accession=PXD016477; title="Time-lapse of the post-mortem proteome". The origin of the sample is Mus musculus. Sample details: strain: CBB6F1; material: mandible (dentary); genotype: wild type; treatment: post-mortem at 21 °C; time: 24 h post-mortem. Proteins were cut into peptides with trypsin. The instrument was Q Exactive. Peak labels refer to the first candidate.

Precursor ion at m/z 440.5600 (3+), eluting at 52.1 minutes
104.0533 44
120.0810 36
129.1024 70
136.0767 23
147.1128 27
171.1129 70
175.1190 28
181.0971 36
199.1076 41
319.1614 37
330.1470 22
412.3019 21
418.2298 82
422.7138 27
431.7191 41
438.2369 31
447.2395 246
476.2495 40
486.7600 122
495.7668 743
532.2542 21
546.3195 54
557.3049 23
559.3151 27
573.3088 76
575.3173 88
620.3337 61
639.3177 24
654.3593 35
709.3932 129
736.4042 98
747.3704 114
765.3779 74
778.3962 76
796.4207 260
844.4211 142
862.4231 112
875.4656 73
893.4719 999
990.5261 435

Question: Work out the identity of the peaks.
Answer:
m/z 104.0533: immonium M
m/z 129.1024: y1-H2O
m/z 136.0767: immonium Y
m/z 147.1128: y1
m/z 171.1129: int(PT-CO)
m/z 181.0971: int(PT-H2O)
m/z 199.1076: int(PT)
m/z 319.1614: y3
m/z 330.1470: b3
m/z 418.2298: y4
m/z 438.2369: y8-H2O++
m/z 447.2395: y8++
m/z 476.2495: int(PSYK)
m/z 486.7600: y9-H2O++
m/z 495.7668: y9++
m/z 546.3195: y5
m/z 575.3173: int(PSYKV)
m/z 709.3932: y6
m/z 796.4207: y7
m/z 875.4656: y8-H2O
m/z 893.4719: y8
m/z 990.5261: y9

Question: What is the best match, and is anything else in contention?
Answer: MPTPPSYKVGDK
Confidence: 0.99
Could also be: none

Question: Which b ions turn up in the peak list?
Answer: b3.

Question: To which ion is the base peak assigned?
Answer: m/z 893.4719 is identified as y8, representing the last 8 residues (PSYKVGDK), charge 1+.

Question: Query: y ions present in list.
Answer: y1, y3, y4, y5, y6, y7, y8 and y9.